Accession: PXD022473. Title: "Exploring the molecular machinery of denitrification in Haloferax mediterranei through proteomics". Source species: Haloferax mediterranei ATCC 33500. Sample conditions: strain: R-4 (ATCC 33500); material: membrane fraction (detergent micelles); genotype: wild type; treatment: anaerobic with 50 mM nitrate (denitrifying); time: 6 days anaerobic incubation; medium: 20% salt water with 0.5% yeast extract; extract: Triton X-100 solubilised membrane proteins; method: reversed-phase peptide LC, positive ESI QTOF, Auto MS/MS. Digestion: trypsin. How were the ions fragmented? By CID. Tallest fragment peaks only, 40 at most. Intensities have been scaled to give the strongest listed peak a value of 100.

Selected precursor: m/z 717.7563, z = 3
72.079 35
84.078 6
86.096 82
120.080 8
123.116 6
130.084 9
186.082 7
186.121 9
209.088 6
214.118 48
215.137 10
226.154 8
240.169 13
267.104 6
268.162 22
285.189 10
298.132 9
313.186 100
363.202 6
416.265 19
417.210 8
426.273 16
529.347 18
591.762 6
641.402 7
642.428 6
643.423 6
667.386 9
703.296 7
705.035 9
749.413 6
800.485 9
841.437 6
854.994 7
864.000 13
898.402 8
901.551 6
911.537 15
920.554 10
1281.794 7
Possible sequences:
- NVVIPEAFPGILTGTILALGR | 0.90
Calculated mass: 2150.2463 Da
Intensity explained: 67%
Cleavages seen: 9 of 20
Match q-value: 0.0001
Measured neutral mass: 2150.247 Da
Residues the ladder does not order: N1-V2, P5-F8, P9-L12, G14-T15, A18-R21
Identified fragments:
72.079 35 imm V
84.078 6 ?
86.096 82 imm L/I
120.080 8 imm F
123.116 6 ?
130.084 9 ?
186.082 7 ?
186.121 9 a2+
209.088 6 ?
214.118 48 b2+
215.137 10 ?
226.154 8 ?
240.169 13 ?
267.104 6 ?
268.162 22 ?
285.189 10 a3+
298.132 9 ?
313.186 100 b3+
363.202 6 ?
416.265 19 y4+
417.210 8 ?
426.273 16 b4+
529.347 18 y5+
591.762 6 ?
641.402 7 y13++
642.428 6 y6+
643.423 6 ?
667.386 9 ?
703.296 7 ?
705.035 9 ?
749.413 6 ?
800.485 9 y8+
841.437 6 ?
854.994 7 y17-NH3++
864.000 13 ?
898.402 8 ?
901.551 6 y9+
911.537 15 y18-NH3++
920.554 10 ?
1281.794 7 y13+